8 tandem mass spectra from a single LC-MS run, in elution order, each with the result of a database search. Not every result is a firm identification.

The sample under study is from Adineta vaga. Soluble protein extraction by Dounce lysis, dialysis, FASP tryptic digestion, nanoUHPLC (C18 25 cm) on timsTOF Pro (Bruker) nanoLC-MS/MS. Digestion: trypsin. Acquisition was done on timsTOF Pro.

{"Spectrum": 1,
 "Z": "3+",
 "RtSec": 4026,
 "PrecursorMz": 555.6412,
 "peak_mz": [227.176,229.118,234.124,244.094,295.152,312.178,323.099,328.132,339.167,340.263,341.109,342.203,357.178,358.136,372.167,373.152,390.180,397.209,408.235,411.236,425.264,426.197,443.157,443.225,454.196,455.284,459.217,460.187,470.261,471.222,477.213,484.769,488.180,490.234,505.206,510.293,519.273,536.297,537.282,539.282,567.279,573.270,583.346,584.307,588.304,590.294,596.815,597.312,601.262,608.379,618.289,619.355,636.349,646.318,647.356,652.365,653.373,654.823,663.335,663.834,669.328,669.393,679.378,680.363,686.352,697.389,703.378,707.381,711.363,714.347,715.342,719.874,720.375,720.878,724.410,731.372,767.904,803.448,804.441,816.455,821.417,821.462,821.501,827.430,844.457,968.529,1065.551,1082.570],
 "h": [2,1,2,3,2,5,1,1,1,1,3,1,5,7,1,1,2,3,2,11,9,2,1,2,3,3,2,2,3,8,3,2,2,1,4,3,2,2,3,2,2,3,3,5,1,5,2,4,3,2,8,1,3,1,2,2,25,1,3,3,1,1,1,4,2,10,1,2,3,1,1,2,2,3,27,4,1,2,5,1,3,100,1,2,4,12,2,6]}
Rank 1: ENNLIFIPGPPNAIR
Confidence: 40%
Could also be: ENNLIFIGPPPNAIR (prob. 30%); other (prob. 30%)
The peaks leave doubt about the order of one residue pair.
Assigned peaks for the leading candidate:
724.410,y7
821.462,y8
411.236,y8++
244.094,b2
358.136,b3
471.222,b4
584.307,b5
731.372,b6
844.457,b7
707.381,y7-NH3
804.441,y8-NH3
341.109,b3-NH3
454.196,b4-NH3
567.279,b5-NH3
714.347,b6-NH3
827.430,b7-NH3
443.225,a4
703.378,a6
227.176,int(LI)

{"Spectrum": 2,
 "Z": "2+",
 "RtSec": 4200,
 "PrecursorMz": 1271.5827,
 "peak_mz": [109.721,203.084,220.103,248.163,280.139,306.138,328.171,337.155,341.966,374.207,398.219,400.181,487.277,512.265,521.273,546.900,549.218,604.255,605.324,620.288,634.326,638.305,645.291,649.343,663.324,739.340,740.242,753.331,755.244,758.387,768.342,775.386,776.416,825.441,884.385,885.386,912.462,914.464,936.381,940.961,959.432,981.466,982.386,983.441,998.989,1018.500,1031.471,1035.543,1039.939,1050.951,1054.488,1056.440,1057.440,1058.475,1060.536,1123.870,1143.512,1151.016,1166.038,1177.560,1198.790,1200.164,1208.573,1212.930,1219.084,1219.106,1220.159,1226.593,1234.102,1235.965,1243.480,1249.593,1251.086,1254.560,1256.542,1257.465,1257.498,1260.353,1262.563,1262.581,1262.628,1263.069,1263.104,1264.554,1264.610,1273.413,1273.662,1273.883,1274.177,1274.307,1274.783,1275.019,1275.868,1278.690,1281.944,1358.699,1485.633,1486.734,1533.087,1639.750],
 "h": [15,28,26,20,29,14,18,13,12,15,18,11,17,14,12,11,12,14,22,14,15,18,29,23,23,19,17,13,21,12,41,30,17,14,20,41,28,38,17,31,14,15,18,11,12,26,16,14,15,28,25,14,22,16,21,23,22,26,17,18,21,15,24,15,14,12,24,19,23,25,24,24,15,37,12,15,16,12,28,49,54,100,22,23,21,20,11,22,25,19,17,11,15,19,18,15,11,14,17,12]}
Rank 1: ELNAYALHFNIAEQC[Carbamidomethyl]MNAYNR
Confidence: 60%
Could also be: other (prob. 40%)
Assigned peaks:
768.342,y6
1056.440,y8
884.385,y14++
775.386,b7
912.462,b8
1486.734,b13
620.288,y5-NH3
645.291,b6-NH3
1262.581,parent-H2O++
1263.069,parent-NH3++

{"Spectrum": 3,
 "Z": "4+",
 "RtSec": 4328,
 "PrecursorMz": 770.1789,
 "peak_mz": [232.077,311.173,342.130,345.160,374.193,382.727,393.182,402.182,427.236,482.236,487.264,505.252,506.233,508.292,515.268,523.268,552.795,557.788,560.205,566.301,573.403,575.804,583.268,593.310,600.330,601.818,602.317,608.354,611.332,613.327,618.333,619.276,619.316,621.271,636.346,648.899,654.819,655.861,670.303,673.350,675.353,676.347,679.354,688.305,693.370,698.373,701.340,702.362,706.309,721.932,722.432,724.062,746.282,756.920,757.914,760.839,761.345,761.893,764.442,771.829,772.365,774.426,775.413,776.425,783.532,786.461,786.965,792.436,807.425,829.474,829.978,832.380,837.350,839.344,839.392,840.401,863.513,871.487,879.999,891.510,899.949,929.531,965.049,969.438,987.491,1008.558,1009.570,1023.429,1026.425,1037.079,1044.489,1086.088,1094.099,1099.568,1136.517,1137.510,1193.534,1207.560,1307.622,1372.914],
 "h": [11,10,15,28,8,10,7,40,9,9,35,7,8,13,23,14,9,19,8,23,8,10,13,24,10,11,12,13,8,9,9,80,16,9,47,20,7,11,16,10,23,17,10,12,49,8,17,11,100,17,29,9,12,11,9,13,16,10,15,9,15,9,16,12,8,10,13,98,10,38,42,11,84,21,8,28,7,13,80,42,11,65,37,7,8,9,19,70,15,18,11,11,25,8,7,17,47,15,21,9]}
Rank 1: QGHSLIGVVNGSAVTSQFGQGNRPILLLSK
Confidence: 90%
Assigned peaks:
573.403,y5
783.532,y7
721.932,y13++
829.474,y15++
879.999,y16++
929.531,y17++
965.049,y18++
1008.558,y19++
1037.079,y20++
1094.099,y21++
523.268,b5
636.346,b6
693.370,b7
792.436,b8
891.510,b9
871.487,y16-NH3++
505.252,b5-H2O
506.233,b5-NH3
618.333,b6-H2O
619.316,b6-NH3
675.353,b7-H2O
676.347,b7-NH3
774.426,b8-H2O
775.413,b8-NH3
566.301,b12-H2O++
601.818,b13-H2O++
602.317,b13-NH3++
702.362,b15-NH3++
608.354,a6
764.442,a8
863.513,a9
829.978,y15++ 13C
Likely co-fragmented peptide: C[Carbamidomethyl]ALGLWMSPEDMK [z=2] - b2 232.077, b3 345.160, y3 393.182, b4 402.182, b5 515.268, y5 619.276, b6 701.340, y6 706.309, b7 832.380, y7 837.350, y8 1023.429, y9 1136.517, y10 1193.534

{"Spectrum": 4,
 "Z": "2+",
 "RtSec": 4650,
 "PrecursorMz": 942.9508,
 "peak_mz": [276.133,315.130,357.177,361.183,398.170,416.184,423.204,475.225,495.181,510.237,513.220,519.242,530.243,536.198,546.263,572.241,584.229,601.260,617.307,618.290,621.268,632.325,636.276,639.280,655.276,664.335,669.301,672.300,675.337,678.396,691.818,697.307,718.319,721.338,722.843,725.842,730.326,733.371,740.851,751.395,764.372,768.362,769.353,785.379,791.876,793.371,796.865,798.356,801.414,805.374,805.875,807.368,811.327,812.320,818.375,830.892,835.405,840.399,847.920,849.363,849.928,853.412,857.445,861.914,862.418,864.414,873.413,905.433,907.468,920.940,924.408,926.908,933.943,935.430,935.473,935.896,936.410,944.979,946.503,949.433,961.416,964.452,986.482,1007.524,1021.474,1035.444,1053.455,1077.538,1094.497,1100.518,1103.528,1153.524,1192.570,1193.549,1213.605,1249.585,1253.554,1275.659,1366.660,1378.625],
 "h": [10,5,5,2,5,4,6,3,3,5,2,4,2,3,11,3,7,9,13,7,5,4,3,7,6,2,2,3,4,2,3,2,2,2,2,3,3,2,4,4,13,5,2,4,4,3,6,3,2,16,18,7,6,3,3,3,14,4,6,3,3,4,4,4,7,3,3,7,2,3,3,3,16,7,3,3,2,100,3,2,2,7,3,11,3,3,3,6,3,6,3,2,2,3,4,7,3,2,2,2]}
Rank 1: DAQTNAAIDFC[Carbamidomethyl]QYLVR
Confidence: 90%
Assigned peaks:
678.396,y5
1100.518,y8
1213.605,y9
849.928,y14++
315.130,b3
416.184,b4
601.260,b6
672.300,b7
785.379,b8
398.170,b4-H2O
584.229,b6-NH3
655.276,b7-NH3
768.362,b8-NH3
933.943,parent-H2O++

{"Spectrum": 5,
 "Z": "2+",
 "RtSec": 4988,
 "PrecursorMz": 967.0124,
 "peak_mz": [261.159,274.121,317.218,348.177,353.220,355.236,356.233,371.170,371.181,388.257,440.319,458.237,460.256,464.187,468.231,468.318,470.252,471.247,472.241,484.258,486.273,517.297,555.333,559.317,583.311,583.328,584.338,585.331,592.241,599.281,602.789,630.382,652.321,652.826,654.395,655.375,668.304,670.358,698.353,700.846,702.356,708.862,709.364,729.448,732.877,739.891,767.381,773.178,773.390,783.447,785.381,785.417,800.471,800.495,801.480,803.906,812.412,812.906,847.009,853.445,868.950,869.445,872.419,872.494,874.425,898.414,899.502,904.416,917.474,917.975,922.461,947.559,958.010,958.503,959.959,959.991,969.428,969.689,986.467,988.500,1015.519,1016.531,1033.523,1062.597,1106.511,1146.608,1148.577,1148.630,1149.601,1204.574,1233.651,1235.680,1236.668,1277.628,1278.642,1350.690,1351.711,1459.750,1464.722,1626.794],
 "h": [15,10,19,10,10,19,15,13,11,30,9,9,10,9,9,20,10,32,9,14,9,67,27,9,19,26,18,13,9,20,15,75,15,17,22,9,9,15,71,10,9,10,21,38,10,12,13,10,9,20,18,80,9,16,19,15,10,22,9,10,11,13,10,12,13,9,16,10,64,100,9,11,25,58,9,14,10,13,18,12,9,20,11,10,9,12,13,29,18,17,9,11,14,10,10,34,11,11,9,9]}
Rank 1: VPLC[Carbamidomethyl]IDSSNFAVIEAGLK
Confidence: 99%
Assigned peaks:
317.218,y3
388.257,y4
517.297,y5
630.382,y6
729.448,y7
800.495,y8
947.559,y9
1148.630,y11
1235.680,y12
1350.690,y13
812.412,y15++
868.950,y16++
917.474,y17++
583.328,b5
698.353,b6
785.381,b7
872.419,b8
986.467,b9
1204.574,b11
767.381,b7-H2O
969.428,b9-NH3
555.333,a5
670.358,a6
958.010,parent-H2O++
958.503,parent-NH3++
484.258,int(PLC[Carbamidomethyl]I)
869.445,y16++ 13C
917.975,y17++ 13C

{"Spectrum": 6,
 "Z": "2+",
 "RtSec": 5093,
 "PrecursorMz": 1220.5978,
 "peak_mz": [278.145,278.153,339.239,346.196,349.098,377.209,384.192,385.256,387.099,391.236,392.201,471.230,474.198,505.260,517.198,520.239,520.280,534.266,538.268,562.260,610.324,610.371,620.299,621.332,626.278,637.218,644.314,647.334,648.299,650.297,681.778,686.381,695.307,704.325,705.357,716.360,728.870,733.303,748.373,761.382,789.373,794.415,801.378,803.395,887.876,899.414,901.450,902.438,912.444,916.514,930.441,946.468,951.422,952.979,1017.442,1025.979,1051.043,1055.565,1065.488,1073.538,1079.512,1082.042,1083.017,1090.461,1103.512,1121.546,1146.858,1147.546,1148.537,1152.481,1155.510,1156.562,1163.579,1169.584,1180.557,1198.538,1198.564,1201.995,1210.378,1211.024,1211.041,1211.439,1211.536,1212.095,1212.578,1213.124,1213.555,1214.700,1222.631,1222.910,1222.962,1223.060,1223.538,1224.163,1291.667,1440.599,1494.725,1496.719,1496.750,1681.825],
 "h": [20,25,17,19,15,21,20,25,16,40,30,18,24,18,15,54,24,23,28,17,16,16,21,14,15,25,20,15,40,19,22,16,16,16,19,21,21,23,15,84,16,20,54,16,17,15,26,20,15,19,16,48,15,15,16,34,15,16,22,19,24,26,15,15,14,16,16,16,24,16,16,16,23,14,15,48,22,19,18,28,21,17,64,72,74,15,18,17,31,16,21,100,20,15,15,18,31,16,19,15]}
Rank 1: NYLEQLGQPLYHSFETEIMK
Confidence: 99%
Assigned peaks:
278.153,y2
391.236,y3
520.280,y4
621.332,y5
1121.546,y9
1494.725,y12
1163.579,y19++
520.239,b4
648.299,b5
761.382,b6
946.468,b8
728.870,b12++
1082.042,b18++
1147.546,b19++
1103.512,y9-H2O
803.395,y13-NH3++
1073.538,y18-NH3++
801.378,b7-NH3
1212.095,parent-NH3++

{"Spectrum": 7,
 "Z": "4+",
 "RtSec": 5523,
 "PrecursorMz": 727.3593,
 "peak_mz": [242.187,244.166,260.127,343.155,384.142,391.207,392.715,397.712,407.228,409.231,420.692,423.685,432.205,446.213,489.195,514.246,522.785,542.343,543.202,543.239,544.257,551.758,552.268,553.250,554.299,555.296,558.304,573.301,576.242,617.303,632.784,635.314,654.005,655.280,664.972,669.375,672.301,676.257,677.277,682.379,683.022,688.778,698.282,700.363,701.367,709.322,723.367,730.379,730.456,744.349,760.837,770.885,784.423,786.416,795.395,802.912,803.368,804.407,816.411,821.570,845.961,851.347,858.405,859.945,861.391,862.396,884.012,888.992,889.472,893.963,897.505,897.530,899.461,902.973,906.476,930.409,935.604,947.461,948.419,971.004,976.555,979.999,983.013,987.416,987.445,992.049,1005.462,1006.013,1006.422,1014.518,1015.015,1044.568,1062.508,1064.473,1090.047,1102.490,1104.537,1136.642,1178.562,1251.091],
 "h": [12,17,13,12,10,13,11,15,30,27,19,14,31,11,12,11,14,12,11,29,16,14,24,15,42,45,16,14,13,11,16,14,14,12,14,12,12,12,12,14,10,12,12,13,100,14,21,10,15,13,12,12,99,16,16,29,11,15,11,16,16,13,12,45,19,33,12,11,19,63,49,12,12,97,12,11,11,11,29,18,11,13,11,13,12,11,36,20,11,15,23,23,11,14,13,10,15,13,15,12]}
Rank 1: KIGLEQDLFFFHELSPGSC[Carbamidomethyl]FFYPK
Confidence: 99%
Assigned peaks:
244.166,y2
407.228,y3
554.299,y4
701.367,y5
861.391,y6
948.419,y7
1005.462,y8
1102.490,y9
551.758,y9++
858.405,y14++
242.187,b2
784.423,b7
392.715,b7++
897.505,b8
1044.568,b9
522.785,b9++
802.912,b13++
573.301,b14+++
902.973,b15++
979.999,b17++
930.409,y7-H2O
987.445,y8-H2O
543.239,y9-NH3++
893.963,b15-H2O++
971.004,b17-H2O++
1014.518,b18-H2O++
1015.015,b18-NH3++
432.205,int(FFH)
555.296,int(LFFF)

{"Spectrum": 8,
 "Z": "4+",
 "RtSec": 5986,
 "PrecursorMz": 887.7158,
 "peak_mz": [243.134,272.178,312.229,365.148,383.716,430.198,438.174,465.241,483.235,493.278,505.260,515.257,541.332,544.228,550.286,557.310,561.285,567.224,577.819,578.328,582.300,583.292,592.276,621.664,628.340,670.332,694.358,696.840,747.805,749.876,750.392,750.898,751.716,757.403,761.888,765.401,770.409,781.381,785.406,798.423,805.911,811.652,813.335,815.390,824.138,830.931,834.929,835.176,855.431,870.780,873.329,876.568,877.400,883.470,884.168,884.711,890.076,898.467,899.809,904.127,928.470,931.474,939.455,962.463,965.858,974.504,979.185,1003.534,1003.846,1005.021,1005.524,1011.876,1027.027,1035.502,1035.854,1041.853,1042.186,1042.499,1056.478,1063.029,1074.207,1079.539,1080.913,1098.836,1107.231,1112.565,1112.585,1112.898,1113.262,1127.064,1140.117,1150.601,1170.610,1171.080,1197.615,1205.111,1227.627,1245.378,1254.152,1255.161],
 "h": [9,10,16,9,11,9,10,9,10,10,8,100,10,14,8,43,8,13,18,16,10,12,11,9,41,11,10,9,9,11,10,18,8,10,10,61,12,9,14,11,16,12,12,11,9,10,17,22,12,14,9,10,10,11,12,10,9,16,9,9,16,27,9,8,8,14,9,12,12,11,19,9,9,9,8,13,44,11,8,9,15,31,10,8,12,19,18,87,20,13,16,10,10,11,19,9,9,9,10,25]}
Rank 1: VIVLDEADKLLSQDFNHLLDDLIYHLPQDR
Confidence: 90%
Assigned peaks:
515.257,y4
628.340,y5
765.401,y6
928.470,y7
577.819,y9++
931.474,y15++
1005.021,y16++
898.467,y22+++
1041.853,y26+++
1079.539,y27+++
1112.565,y28+++
312.229,b3
855.431,b8
770.409,b14++
1140.117,b20++
1197.615,b21++
1254.152,b22++
1011.876,b26+++
883.470,parent-NH3++++
1005.524,y16++ 13C
1042.186,y26+++ 13C